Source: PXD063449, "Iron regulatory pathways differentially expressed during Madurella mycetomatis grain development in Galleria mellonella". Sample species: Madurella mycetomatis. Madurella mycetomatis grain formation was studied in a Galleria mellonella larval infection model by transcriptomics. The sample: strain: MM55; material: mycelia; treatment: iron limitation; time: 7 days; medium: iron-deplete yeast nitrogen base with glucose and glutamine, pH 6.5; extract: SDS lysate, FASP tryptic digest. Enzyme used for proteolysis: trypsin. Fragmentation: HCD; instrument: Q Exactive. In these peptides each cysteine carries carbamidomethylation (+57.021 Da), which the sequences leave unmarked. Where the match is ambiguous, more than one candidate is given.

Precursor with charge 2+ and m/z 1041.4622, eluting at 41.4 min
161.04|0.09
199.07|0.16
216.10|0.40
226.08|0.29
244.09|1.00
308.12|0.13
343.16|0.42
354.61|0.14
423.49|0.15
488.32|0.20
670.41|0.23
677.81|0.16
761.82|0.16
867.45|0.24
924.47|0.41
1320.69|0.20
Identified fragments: 867.45 (y7+), 924.47 (y8+ +G), 244.09 (b2+ +NE), 343.16 (b3+ +V), 226.08 (b2-H2O+), 216.10 (a2+), 308.12 (internal GSY)
Potential peptides:
* NEVAEGEDDAQGSYEEVLK, probability 0.90
Molecular formula: C86H132N22O38
Precursor mass error: +1.2 ppm
Cleavages seen: 4 of 18
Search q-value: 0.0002
From protein: Fatty acid synthase subunit beta (MMYC01_208574, A0A175W241)
Residues: 85-103
Protein's organism: Madurella mycetomatis
Precursor neutral mass: 2080.910 Da